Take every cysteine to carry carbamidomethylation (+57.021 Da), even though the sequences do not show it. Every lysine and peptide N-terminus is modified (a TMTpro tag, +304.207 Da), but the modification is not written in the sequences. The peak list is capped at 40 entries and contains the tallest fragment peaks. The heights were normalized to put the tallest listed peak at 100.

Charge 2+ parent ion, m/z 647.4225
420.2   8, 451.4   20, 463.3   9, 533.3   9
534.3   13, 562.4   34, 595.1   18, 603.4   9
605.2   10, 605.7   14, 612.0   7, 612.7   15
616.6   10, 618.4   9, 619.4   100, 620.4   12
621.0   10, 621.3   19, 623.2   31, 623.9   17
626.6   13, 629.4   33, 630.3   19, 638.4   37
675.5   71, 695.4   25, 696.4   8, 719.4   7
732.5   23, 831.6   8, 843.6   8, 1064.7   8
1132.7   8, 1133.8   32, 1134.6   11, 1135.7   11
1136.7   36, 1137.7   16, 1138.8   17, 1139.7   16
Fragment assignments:
451.4	y1
619.4	y3
732.5	y4
831.6	y5
463.3	b2
562.4	b3
675.5	b4
843.6	b6
534.3	a3
638.4	precursor-H2O 2+
620.4	y3 13C
Candidate peptides:
#1 GTVLPAK [95%]
Chemical formula: C47[13C]14H106N10[15N]4O15
Calculated mass: 1292.8313 Da
Precursor mass error: -0.7 ppm
Share of listed intensity explained: 43%
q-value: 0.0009
Protein match: Branched-chain amino acid transport ATP-binding protein LivG (KY5_1967, A0A291Q666)
Location: 81-87
Order not shown by the fragments: G1-T2, P5-A6

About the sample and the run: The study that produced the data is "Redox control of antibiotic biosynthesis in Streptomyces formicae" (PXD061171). The biological source of the sample is Streptomyces formicae. Sample conditions: material: whole-cell biomass; medium: SFM agar; time: 5 days growth. Digested with trypsin. Instrument: Orbitrap Eclipse; fragmentation: CID. Fragments were measured at unit resolution, so match them within 0.5 m/z.